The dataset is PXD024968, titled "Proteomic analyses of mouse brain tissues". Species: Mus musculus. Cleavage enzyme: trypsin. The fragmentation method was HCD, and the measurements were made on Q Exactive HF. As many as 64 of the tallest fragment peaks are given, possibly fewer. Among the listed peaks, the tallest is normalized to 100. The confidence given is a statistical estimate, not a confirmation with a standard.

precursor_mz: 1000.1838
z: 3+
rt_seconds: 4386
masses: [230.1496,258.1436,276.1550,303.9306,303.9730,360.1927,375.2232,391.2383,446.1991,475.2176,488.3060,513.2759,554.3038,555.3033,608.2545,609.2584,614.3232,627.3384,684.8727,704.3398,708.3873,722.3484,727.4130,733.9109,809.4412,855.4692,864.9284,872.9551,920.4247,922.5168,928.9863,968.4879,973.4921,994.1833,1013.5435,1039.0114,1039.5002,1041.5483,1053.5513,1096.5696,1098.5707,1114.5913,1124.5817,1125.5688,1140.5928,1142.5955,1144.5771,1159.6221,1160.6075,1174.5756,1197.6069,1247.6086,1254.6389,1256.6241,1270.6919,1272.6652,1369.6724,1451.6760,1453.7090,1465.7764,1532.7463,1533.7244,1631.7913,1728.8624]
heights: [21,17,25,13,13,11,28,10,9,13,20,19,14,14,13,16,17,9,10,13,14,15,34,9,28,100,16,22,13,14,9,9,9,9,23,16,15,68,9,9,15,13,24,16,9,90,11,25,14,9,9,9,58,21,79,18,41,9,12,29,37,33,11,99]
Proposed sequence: RNEITLQWTKPVYDGGSMITGYIVEK (confident, 99%)
Mods: none
Elemental formula: C135H212N34O41S
Explained intensity: 72%
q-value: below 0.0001
Source protein: Titin (Ttn, A2ASS6)
Protein positions: 25323-25348
Organism: Mus musculus
Measured neutral mass: 2997.530 Da
Order taken from the database: R1-I4, E25-K26
Explained peaks:
* 230.1496 = TK internal
* 258.1436 = y2-H2O
* 276.1550 = y2
* 360.1927 = PVY internal
* 375.2232 = y3
* 475.2176 = PVYD internal
* 488.3060 = y4
* 513.2759 = b4
* 614.3232 = b5
* 627.3384 = b10-NH3^2
* 708.3873 = y6
* 727.4130 = b6
* 733.9109 = b12^2
* 809.4412 = y7
* 855.4692 = b7
* 864.9284 = y16^2
* 872.9551 = b14^2
* 922.5168 = y8
* 928.9863 = y17^2
* 973.4921 = b17^2
* 994.1833 = prec-H2O^3
* 1039.0114 = b18^2
* 1041.5483 = b8
* 1053.5513 = y9
* 1124.5817 = b9-H2O
* 1125.5688 = b9-NH3
* 1140.5928 = y10
* 1142.5955 = b9
* 1174.5756 = b21^2
* 1197.6069 = y11
* 1247.6086 = b22-NH3^2
* 1254.6389 = y12
* 1270.6919 = b10
* 1369.6724 = y13
* 1532.7463 = y14
* 1631.7913 = y15
* 1728.8624 = y16